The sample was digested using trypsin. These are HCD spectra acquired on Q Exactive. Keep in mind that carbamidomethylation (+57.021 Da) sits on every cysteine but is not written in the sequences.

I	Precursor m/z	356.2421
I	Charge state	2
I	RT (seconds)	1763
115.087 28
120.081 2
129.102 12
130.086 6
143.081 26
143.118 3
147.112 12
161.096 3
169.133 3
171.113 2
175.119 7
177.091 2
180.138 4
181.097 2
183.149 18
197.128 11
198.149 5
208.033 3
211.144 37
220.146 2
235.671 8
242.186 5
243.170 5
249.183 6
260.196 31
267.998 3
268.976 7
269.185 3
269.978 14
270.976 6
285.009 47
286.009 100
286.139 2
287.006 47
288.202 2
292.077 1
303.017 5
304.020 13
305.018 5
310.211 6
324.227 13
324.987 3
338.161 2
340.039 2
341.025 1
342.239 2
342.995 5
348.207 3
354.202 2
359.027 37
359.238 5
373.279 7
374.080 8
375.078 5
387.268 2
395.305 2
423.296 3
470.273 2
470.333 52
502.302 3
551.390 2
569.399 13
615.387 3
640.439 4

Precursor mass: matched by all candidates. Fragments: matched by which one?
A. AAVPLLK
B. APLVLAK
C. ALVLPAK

A.

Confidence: 0.99
Ion assignments:
- a2, 115.087
- y1-H2O, 129.102
- y1-NH3, 130.086
- b2, 143.081
- y1, 147.112
- y4²⁺, 235.671
- y2-H2O, 242.186
- y2-NH3, 243.170
- y2, 260.196
- int. VPL, 310.211
- int. PLL, 324.227
- y3, 373.279
- int. VPLL, 423.296
- y4, 470.333
- y5, 569.399
- y6, 640.439